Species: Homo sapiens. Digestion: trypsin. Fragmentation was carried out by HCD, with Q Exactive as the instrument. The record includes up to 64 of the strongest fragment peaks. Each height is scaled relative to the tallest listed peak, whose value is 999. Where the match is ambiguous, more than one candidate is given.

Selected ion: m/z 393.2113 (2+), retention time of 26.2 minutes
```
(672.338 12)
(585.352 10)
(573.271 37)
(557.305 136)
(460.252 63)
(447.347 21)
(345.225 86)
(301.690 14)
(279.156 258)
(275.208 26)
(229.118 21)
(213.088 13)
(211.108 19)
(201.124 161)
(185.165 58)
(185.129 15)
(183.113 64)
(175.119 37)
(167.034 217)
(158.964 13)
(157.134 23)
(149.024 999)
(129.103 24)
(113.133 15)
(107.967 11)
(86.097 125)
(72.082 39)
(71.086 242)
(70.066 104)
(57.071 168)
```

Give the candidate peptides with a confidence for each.
EVPN[+0.9840]GLR
P(correct): 0.98

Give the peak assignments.
70.07 is imm(P); 72.08 is imm(V); 86.10 is imm(L/I); 175.12 is y1; 201.12 is a2; 211.11 is b2-H2O; 229.12 is b2; 279.16 is y5 2+; 345.23 is y3; 460.25 is y4; 557.31 is y5

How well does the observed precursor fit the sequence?
The calculated m/z equals 393.2112; accordingly, the error equals +0.2 ppm.